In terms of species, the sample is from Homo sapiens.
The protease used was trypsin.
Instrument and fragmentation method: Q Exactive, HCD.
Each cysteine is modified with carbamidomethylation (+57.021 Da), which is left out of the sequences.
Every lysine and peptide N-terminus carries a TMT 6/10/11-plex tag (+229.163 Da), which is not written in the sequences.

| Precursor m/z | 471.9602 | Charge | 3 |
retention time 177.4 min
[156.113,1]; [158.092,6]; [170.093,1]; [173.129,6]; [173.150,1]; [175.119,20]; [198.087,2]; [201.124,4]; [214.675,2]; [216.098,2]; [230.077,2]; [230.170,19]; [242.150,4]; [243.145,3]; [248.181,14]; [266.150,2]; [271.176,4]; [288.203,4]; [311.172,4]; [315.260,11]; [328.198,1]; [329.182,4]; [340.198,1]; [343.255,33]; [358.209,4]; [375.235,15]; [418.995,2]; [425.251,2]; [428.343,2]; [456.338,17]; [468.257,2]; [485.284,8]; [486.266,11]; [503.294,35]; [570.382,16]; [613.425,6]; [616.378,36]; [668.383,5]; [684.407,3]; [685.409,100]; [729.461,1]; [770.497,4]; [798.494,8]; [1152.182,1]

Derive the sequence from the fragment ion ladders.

Charge 3+ and m/z 471.9602 put the neutral mass of the precursor at 1412.859 Da.

y ions read from the C-terminal end; the starting point is water plus a proton (19.018):
y1 175.119: +156.101 = R
y2 288.203: +113.084 = L/I
y3 375.235: +87.032 = S
y4 503.294: +128.059 = Q
y5 616.378: +113.084 = L/I
y6 729.461: +113.083 = L/I
The last y ion falls 684.41 short of MH+, which corresponds to an unassigned stretch

We read the b series from the N-terminus, starting from a proton (1.007):
b1 343.255: +342.248 = L/I with the terminal +229.16
b2 456.338: +113.083 = L/I
b3 570.382: +114.044 = N
b4 685.409: +115.027 = D
b5 798.494: +113.085 = L/I

matched_peptide = IINDLLQSLR; calculated_mass = 1412.855 Da. Telling L from I takes more than these masses.

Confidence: 99%
Identified fragments:
y1-NH3+: 158.092
SL-CO internal: 173.129
y1+: 175.119
QS-H2O internal: 198.087
SL internal: 201.124
QS internal: 216.098
ND internal: 230.077
whole tag: 230.170
LQ internal: 242.150
y4-H2O++: 243.145
y2-NH3+: 271.176
y2+: 288.203
LQS-H2O internal: 311.172
a1+: 315.260
LQS internal: 329.182
b1+: 343.255
y3-NH3+: 358.209
y3+: 375.235
a2+: 428.343
b2+: 456.338
y4-H2O+: 485.284
y4-NH3+: 486.266
y4+: 503.294
b3+: 570.382
y5+: 616.378
b4-NH3+: 668.383
b4+: 685.409
y6+: 729.461
a5+: 770.497
b5+: 798.494